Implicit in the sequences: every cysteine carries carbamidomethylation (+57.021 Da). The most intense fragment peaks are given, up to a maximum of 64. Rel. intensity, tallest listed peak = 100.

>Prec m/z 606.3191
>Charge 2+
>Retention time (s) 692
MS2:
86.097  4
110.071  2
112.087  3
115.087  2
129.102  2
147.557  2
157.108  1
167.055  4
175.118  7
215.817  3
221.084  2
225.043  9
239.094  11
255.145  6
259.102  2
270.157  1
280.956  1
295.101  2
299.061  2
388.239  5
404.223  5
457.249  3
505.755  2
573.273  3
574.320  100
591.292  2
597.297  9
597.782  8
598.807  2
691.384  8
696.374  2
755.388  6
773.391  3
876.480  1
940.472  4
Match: AATGRPAAPM(ox)PR
Est. probability: 90%
Mods: oxidation on M10 | Mass error: -0.4 ppm | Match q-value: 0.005 | Source protein: Esterase (FRAAL3585, Q0RJT2) | Residues: 123-134 | Organism: Frankia alni | Measured neutral mass: 1210.624 Da | Order taken from the database: A1-R5, P6-A8, P9-M10
Assigned peaks: immonium R-NH3 at 112.087, a2 at 115.087, y1-H2O at 157.108, y1 at 175.118, y2-NH3 at 255.145, b5 at 457.249, precursor-CH4SO++ at 574.320, y7-CH4SO at 691.384, b8 at 696.374, y7 at 755.388, b10 at 940.472

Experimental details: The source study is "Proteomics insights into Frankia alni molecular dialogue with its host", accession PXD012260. Organism(s): Frankia alni ACN14a. The sample: strain: ACN14a. Enzyme used for proteolysis: trypsin. MS instrument: Q Exactive.